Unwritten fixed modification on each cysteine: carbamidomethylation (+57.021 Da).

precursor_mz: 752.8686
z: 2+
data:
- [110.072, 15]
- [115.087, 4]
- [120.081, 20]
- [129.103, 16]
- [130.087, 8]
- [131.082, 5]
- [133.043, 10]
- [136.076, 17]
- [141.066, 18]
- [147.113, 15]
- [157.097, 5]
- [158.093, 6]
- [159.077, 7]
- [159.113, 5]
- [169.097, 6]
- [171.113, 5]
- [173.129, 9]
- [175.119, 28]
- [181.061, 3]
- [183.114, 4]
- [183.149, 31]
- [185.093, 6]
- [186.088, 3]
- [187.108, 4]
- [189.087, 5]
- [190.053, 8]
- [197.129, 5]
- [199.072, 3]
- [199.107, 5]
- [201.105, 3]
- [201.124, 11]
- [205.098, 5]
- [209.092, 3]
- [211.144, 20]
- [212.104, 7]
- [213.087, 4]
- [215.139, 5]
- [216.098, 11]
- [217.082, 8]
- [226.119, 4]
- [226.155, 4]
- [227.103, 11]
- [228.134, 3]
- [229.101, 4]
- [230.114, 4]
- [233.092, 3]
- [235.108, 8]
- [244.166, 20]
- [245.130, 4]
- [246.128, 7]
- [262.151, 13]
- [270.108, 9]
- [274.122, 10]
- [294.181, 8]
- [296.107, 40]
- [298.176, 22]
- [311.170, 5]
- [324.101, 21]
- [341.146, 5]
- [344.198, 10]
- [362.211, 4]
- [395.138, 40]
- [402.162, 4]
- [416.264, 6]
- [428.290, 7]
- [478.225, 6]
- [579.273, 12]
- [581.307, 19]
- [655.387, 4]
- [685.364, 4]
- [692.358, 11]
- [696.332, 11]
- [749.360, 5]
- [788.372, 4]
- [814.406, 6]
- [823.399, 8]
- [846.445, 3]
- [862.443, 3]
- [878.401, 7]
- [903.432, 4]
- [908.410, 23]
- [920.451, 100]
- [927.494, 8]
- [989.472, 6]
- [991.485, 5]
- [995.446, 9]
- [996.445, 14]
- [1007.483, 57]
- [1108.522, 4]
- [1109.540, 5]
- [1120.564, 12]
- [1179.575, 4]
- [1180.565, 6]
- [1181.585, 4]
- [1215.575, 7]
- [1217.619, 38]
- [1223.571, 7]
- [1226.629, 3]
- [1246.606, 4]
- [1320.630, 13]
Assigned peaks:
y8+ 920.451
y9+ 1007.483
y11+ 1217.619
y1+ 175.119
int(PLS) 298.176
b2-H2O+ 141.066
y2+ 262.151
y5+ 579.273
y10+ 1120.564
y6+ 692.358
b3-H2O+ 270.108
y7+ 823.399
b2+ 159.077
y1-NH3+ 158.093
y9-H2O+ 989.472
y4+ 478.225
a2+ 131.082
y8-NH3+ 903.432
Match: GTEPLSPMLTSESR (secure)
Formula: C62H105N17O24S | Precursor mass error: -0.8 ppm | Explained intensity: 34% | Cleavages seen: 11 of 13 | Measured neutral mass: 1503.723 Da | Order taken from the database: G1-T2, S11-E12

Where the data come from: Species in the dataset: Spodoptera frugiperda and Trichoplusia ni. The sample: strain: Sf21; material: cells; extract: tryptic peptides, high pH reversed-phase prefractionated; method: MaxQuant Andromeda peak list, HCD FTMS. Digestion protease: trypsin. The software merged each recognised isotope cluster into one peak at charge 1.